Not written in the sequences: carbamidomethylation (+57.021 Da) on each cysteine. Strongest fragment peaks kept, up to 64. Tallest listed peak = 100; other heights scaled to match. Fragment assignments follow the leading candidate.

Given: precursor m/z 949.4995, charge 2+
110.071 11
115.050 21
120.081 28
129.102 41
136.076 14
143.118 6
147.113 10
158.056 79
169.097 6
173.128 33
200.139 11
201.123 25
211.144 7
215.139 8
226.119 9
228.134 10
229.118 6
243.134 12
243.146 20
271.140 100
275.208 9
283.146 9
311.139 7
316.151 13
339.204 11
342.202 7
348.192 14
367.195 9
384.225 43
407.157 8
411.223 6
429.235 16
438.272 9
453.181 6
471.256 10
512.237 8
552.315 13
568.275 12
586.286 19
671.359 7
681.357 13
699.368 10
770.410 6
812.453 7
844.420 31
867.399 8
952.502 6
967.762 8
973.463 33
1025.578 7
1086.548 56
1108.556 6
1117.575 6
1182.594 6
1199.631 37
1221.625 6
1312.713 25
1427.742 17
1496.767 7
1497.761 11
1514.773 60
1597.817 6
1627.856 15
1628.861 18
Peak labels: 147.11 (y1 +K); 275.21 (y2 +K); 438.27 (y3 +Y); 552.32 (y4 +N); 681.36 (y5 +E); 844.42 (y6 +Y); 973.46 (y7 +E); 1086.55 (y8 +I); 1199.63 (y9 +I); 1312.71 (y10 +L); 1427.74 (y11 +D); 1514.77 (y12 +S); 1627.86 (y13 +L); 129.10 (y1-H2O); 1496.77 (y12-H2O); 1497.76 (y12-NH3); 243.13 (a2); 173.13 (internal LS-CO); 201.12 (internal LS); 229.12 (internal DL); 316.15 (internal LSD); 342.20 (internal DLI); 407.16 (internal YEN); 429.24 (internal ILSD); 136.08 (imm. Y); 1628.86 (y13 iso1)
Ranked matches:
- (ac)-N(deam)ILSDLIIEYENYKK, confident, 99%
Modified residues: acetylation on the N-terminus and deamidation on N1; Error: +6.5 ppm; Bonds covered: 13 of 14; Measured neutral mass: 1896.984 Da

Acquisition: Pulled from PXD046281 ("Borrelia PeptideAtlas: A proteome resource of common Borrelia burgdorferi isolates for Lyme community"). The sample analysed here came from Borreliella burgdorferi. Sample conditions: run type: fraction series; strain: B31-5A4; extract: total proteome, high pH reversed-phase fractionation; fraction: fraction 6.